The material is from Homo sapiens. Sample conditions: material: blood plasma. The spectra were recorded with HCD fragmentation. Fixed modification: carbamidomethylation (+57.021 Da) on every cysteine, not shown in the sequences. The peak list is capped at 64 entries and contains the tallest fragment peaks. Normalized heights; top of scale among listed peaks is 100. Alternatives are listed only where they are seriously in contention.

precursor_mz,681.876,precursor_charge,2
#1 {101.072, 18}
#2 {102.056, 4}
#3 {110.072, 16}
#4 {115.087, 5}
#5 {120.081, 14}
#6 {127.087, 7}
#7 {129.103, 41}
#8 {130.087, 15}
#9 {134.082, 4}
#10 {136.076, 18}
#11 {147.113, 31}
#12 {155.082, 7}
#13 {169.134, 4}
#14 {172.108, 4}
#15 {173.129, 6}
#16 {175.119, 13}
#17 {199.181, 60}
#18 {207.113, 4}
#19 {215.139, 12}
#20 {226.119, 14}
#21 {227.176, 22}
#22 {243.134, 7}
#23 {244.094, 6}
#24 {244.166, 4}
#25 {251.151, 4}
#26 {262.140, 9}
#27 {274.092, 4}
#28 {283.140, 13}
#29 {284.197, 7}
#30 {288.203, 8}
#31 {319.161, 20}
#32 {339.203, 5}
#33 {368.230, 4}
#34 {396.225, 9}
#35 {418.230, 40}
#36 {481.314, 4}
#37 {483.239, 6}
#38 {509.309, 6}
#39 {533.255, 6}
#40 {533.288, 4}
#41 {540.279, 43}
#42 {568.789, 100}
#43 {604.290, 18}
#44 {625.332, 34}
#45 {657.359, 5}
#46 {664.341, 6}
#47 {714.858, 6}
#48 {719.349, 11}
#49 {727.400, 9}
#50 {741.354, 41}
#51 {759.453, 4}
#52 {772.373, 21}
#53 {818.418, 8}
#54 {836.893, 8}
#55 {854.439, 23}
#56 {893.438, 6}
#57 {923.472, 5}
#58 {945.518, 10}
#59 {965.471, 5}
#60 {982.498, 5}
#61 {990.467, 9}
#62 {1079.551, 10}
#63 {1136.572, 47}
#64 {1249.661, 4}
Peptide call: ILGPQLHADVGDK, confident
PTMs: none
Formula: C60H99N17O19
Calculated monoisotopic mass: 1361.7303 Da
Share of listed intensity explained: 76%
Protein: Ceruloplasmin (CP, P00450)
Position in protein: 807-819
Species: Homo sapiens
Measured neutral mass: 1361.737 Da
Residues whose order the peaks leave open: none
Fragment matches:
mz,ion
101.072,imm(Q)
110.072,imm(H)
127.087,internal GP-CO
129.103,y1-H2O
130.087,y1-NH3
147.113,y1
155.082,internal GP
199.181,a2
226.119,internal PQ
227.176,b2
251.151,internal LH
262.140,y2
283.140,internal GPQ
284.197,b3
319.161,y3
339.203,internal PQL
396.225,internal LGPQ
418.230,y4
481.314,a5
483.239,y9-NH3++
509.309,b5
533.255,y5
540.279,y10++
568.789,y11++
604.290,y6
625.332,y12++
741.354,y7
759.453,b7
854.439,y8
945.518,b9
965.471,y9-NH3
982.498,y9
1079.551,y10
1136.572,y11
1249.661,y12